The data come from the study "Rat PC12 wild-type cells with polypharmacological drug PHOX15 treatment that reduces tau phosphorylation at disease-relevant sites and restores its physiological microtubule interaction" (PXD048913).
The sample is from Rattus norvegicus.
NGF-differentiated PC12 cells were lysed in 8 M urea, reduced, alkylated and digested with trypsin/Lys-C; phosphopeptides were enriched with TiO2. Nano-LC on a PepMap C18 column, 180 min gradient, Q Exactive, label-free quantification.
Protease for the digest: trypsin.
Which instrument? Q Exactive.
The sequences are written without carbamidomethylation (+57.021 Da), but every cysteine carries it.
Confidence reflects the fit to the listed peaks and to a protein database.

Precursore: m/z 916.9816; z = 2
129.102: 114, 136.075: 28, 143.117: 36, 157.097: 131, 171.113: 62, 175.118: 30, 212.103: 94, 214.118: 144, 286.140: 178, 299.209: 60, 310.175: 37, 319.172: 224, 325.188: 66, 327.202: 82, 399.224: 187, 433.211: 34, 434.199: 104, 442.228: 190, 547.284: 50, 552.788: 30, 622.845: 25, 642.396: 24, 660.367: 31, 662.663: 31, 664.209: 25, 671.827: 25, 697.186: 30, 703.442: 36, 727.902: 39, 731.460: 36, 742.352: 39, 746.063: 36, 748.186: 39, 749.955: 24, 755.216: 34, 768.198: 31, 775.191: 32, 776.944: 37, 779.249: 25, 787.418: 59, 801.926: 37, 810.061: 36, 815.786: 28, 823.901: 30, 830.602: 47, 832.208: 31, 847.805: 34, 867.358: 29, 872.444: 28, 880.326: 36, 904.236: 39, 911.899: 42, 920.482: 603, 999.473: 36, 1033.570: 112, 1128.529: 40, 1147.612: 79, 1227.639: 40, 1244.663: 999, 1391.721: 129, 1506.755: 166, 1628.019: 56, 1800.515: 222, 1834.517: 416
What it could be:
#1 [+43.0058]-LGLDFPNLPYLIDGSR (high, 90%)
Modified residues: carbamylation on the N-terminus
Error: +1.0 ppm
Share of listed intensity explained: 68%
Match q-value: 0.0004
Neutral mass: 1831.949 Da
Order not shown by the fragments: P9-Y10, G14-S15
Explained peaks: 175.118 [y(1)], 319.172 [y(3)], 434.199 [y(4)], 547.284 [y(5)], 660.367 [y(6)], 920.482 [y(8)], 1033.570 [y(9)], 1147.612 [y(10)], 1244.663 [y(11)], 1391.721 [y(12)], 1506.755 [y(13)], 157.097 [b(1)], 214.118 [b(2)], 327.202 [b(3)], 442.228 [b(4)], 1227.639 [y(11)-NH3], 129.102 [a(1)], 299.209 [a(3)], 143.117 [internal GL-CO], 171.113 [internal GL], 212.103 [internal PN], 286.140 [internal GLD], 325.188 [internal PNL], 399.224 [internal LIDG], 433.211 [internal GLDF], 136.075 [immonium Y]